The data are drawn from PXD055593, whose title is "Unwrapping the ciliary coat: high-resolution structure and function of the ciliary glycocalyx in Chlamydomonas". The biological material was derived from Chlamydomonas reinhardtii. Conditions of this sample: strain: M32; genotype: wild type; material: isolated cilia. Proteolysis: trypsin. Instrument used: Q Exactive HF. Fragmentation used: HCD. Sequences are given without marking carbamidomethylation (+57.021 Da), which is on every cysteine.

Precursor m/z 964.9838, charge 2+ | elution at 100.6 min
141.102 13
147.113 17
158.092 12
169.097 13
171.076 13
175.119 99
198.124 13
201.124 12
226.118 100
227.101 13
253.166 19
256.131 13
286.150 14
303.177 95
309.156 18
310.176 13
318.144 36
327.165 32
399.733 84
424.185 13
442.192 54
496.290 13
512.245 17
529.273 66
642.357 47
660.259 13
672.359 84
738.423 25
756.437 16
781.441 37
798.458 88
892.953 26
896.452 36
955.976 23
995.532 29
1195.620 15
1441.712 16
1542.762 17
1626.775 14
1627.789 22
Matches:
1. GSPQTDMSLVDLRPEQR | probable
Elemental formula: C79H133N25O29S
Calculated mass: 1927.9422 Da
Precursor error: +5.6 ppm
Intensity explained: 70%
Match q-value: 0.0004
From protein: Uncharacterized protein (CHLRE_11g467561v5, A8JF23)
Protein positions: 101-117
Taxon: Chlamydomonas reinhardtii
Observed mass: 1927.953 Da
Order not shown by the fragments: G1-S2, P3-D6, M7-D11, L12-R13, P14-E15
Marked peaks:
141.102 13 ?
147.113 17 ?
158.092 12 y1-NH3
169.097 13 ?
171.076 13 ?
175.119 99 y1
198.124 13 int. PQ-CO
201.124 12 int. SL
226.118 100 int. PQ
227.101 13 int. PE
253.166 19 ?
256.131 13 ?
286.150 14 y2-NH3
303.177 95 y2
309.156 18 int. PQT-H2O
310.176 13 ?
318.144 36 ?
327.165 32 int. PQT
399.733 84 ?
424.185 13 ?
442.192 54 int. PQTD
496.290 13 int. LRPE
512.245 17 y4-NH3
529.273 66 y4
642.357 47 ?
660.259 13 ?
672.359 84 y11(2+)
738.423 25 ?
756.437 16 ?
781.441 37 ?
798.458 88 y6
892.953 26 y15(2+)
896.452 36 y7-NH3
955.976 23 precursor-H2O(2+)
995.532 29 y8-NH3
1195.620 15 ?
1441.712 16 y12-NH3
1542.762 17 y13-NH3
1626.775 14 b15
1627.789 22 b15 isotope